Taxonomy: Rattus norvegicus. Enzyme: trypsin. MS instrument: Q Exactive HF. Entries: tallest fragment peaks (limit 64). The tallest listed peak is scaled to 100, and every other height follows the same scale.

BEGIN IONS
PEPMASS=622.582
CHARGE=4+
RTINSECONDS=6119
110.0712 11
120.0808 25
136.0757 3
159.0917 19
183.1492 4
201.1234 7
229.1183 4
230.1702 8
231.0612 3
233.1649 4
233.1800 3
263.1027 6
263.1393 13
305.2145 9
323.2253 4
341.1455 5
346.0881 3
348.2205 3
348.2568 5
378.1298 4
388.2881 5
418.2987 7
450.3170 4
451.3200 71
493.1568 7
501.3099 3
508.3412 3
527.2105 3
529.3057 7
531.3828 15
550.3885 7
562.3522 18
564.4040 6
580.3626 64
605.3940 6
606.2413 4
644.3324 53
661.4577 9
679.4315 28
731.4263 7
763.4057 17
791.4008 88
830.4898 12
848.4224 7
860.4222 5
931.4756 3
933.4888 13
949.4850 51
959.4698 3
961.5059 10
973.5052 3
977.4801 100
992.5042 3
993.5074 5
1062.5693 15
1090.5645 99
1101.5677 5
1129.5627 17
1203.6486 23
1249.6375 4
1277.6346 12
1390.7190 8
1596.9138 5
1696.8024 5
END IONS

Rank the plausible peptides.
[+304.2071]-SHDFWLLFDDDIVEK[+304.2071] [confident, 99%]

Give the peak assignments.
110.0712: immonium H
120.0808: immonium F
159.0917: immonium W
201.1234: internal DI-CO
229.1183: internal DI
231.0612: internal DD
263.1027: internal DF
305.2145: cleaved tag
346.0881: internal DDD
378.1298: internal FDD
451.3200: y1
493.1568: internal FDDD
501.3099: a2
529.3057: b2
562.3522: y2-H2O
580.3626: y2
644.3324: b3
679.4315: y3
763.4057: a4
791.4008: b4
949.4850: a5
959.4698: b5-H2O
977.4801: b5
1062.5693: a6
1090.5645: b6
1203.6486: b7

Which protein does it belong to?
Ubiquitin carboxyl-terminal hydrolase 12 (Usp12, D0RB01), residues 324 to 338 (shared; other genes: 2).

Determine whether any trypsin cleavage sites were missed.
No site was missed.

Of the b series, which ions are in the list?
b2, b3, b4, b5, b6 and b7.